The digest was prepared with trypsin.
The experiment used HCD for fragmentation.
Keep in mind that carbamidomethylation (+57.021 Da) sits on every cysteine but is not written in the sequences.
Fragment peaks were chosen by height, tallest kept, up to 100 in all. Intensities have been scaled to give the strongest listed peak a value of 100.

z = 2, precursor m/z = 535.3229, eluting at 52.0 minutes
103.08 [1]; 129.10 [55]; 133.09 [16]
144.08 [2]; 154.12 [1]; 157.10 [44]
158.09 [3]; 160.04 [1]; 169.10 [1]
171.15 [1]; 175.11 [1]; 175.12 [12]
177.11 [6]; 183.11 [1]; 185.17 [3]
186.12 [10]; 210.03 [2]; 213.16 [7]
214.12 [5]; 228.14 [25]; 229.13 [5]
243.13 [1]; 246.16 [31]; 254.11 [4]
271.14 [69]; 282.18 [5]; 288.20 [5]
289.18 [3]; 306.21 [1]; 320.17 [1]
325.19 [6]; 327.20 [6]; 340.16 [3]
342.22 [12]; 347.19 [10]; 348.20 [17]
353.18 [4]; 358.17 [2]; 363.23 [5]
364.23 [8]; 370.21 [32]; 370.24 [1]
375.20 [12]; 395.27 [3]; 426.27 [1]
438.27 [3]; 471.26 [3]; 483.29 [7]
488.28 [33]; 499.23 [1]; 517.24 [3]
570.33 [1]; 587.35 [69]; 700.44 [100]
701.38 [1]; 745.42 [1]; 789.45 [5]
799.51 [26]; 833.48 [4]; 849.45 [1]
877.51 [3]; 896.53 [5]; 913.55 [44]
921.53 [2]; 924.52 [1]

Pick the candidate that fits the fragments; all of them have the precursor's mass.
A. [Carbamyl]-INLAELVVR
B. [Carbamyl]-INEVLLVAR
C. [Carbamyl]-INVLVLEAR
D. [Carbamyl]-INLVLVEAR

C. b and y ions matched: 5 for A, 6 for B, 12 for C and 9 for D.

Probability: 0.85
Assigned peaks:
y1 +R	175.12
y2 +A	246.16
y3 +E	375.20
y4 +L	488.28
y5 +V	587.35
y6 +L	700.44
y7 +V	799.51
y8 +N	913.55
b1 +[Carbamyl]-I	157.10
b2 +N	271.14
b3 +V	370.21
b4 +L	483.29
y1-NH3	158.09
y2-NH3	229.13
y3-NH3	358.17
y4-NH3	471.26
y5-NH3	570.33
y8-NH3	896.53
b2-NH3	254.11
b3-NH3	353.18
a1	129.10
a3	342.22
int VL-CO	185.17
int NV-CO	186.12
int VL	213.16
int NV	214.12
int LE	243.13
int NVL	327.20
int NVLV	426.27